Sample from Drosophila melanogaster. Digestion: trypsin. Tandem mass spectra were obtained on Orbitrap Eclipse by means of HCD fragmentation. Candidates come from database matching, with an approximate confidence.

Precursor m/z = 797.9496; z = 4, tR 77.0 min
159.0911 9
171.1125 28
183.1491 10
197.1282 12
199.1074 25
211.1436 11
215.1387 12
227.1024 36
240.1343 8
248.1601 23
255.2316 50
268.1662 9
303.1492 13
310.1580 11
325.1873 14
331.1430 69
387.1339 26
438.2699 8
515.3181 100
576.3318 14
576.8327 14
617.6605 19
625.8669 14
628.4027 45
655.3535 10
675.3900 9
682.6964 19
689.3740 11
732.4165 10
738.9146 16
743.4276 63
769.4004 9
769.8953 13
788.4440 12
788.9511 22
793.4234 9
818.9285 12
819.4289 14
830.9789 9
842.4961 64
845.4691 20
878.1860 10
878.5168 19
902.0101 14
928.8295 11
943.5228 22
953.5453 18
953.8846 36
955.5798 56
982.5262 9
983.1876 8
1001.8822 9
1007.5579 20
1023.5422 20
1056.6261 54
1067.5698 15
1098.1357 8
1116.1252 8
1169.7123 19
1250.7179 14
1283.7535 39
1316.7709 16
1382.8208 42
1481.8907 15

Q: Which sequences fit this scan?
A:
* GIC[Carbamidomethyl]PEPINLKIFSTHVVNLTLVDLPGITK: 99%

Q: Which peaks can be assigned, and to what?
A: b2 = 171.1125 | internal PI-CO = 183.1491 | internal LT-H2O = 197.1282 | internal PE-CO = 199.1074 | internal PI = 211.1436 | internal LT = 215.1387 | internal PE = 227.1024 | y2 = 248.1601 | internal LPG = 268.1662 | a3 = 303.1492 | internal PIN = 325.1873 | b3 = 331.1430 | internal C[Carbamidomethyl]PE = 387.1339 | internal PINL = 438.2699 | y5 = 515.3181 | y6 = 628.4027 | y7 = 743.4276 | y8 = 842.4961 | y24^3+ = 878.1860 | y24^3+ M+1 = 878.5168 | b26^3+ = 943.5228 | y26^3+ = 953.5453 | y26^3+ M+1 = 953.8846 | y9 = 955.5798 | y10 = 1056.6261 | y20^2+ = 1098.1357 | y11 = 1169.7123 | y12 = 1283.7535 | y24^2+ = 1316.7709 | y13 = 1382.8208 | y14 = 1481.8907

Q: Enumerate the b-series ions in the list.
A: b2, b3 and b26.

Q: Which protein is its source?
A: dynamin GTPase (Drp1, Q8IHG0), residues 123 to 151.

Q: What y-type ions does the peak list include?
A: y2, y5, y6, y7, y8, y9, y10, y11, y12, y13, y14, y20, y24 and y26.

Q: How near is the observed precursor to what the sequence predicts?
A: Error in ppm: +0.4 (calculated m/z 797.9492).